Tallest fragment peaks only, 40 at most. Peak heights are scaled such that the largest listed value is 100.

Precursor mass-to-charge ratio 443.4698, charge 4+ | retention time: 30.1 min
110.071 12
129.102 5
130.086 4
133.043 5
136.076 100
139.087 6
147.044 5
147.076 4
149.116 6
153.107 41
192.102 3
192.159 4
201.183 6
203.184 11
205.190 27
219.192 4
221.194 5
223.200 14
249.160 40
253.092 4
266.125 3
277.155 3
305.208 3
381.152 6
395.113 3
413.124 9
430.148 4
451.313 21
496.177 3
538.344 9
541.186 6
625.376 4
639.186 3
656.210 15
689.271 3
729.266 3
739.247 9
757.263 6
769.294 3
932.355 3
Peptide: YIC[Carbamidomethyl]DHQDTLSSK[iTRAQ8plex]
Confidence in the match: probable
Chemical formula: C68[13C]7H119N20[15N]O26S | Monoisotopic mass: 1769.8561 Da | Error: -3.4 ppm | Matched intensity: 53% | Precursor neutral mass: 1769.850 Da
Assignments:
imm(H) 110.071
imm(C(cam)) 133.043
imm(Y) 136.076
a2 249.160
int. DH 253.092
int. HQ 266.125
b2 277.155
int. DHQ 381.152
int. C[Carbamidomethyl]DH 413.124
y1 451.313
int. DHQD 496.177
y2 538.344
y3 625.376
b5 689.271
b7 932.355

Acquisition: Taxon: Capra hircus. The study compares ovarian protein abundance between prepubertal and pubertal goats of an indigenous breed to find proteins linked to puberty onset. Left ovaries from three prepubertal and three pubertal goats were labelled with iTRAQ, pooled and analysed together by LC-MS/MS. Sample conditions: strain: Anhui white goat; material: ovary; itraq mix: prepubertal and pubertal ovaries. The digesting enzyme was trypsin. The instrument was Q Exactive HF.